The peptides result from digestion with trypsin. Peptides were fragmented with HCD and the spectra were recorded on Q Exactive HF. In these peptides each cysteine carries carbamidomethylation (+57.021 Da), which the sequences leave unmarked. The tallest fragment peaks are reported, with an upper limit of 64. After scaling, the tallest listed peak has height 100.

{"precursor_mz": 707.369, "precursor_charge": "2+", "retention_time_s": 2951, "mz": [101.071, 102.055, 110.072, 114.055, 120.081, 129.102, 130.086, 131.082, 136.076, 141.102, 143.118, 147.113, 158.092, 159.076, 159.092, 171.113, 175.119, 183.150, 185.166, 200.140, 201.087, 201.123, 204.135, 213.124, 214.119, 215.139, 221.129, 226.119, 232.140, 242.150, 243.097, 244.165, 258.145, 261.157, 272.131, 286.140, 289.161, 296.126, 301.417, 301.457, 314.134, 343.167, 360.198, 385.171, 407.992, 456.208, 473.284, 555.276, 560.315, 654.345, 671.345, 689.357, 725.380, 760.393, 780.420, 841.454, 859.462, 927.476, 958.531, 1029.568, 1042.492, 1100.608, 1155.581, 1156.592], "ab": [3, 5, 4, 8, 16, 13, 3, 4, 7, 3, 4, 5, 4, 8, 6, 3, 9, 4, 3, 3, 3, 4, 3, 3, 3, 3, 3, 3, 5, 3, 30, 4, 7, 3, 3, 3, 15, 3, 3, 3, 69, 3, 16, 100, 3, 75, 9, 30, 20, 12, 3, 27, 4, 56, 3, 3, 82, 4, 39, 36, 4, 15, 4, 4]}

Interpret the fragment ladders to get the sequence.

Precursor record: m/z 707.369 | charge 2+ | neutral mass 1412.723 Da.

y ions in order from the C-terminus, measured from water plus a proton (19.018):
y1 175.119: +156.101 = R
y2 232.140: +57.021 = G
y3 289.161: +57.021 = G
y4 360.198: +71.037 = A
y5 473.284: +113.086 = L/I
y6 560.315: +87.031 = S
y7 689.357: +129.042 = E
y8 760.393: +71.036 = A
y9 859.462: +99.069 = V
y10 958.531: +99.069 = V
y11 1029.568: +71.037 = A
y12 1100.608: +71.040 = A
Delta mass, final y ion to intact peptide (MH+): 313.12 = an open gap

In the b series, reading runs from the N-terminus and begins at a proton (1.007):
b1 114.055: +113.048 = A with the terminal +42.01
b2 243.097: +129.042 = E
b3 314.134: +71.037 = A
b4 385.171: +71.037 = A
b5 456.208: +71.037 = A
b6 555.276: +99.068 = V
b7 654.345: +99.069 = V
b8 725.380: +71.035 = A

[+42.0106]-AEAAAVVAESLAGGR, calculated mass 1412.726 Da, is the peptide that was matched. Telling L from I takes more than these masses.

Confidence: near certain, 99%
Peak annotations: 175.119 = y1, 232.140 = y2, 289.161 = y3, 360.198 = y4, 473.284 = y5, 560.315 = y6, 689.357 = y7, 760.393 = y8, 859.462 = y9, 958.531 = y10, 1029.568 = y11, 1100.608 = y12, 114.055 = b1, 243.097 = b2, 314.134 = b3, 385.171 = b4, 456.208 = b5, 555.276 = b6, 654.345 = b7, 725.380 = b8, 158.092 = y1-NH3, 272.131 = y3-NH3, 671.345 = y7-H2O, 841.454 = y9-H2O, 296.126 = b3-H2O, 286.140 = a3, 143.118 = internal-AV-CO, 171.113 = internal-AV, 201.087 = internal-EA, 201.123 = internal-SL, 214.119 = internal-AAA, 242.150 = internal-AAV, 102.055 = immonium E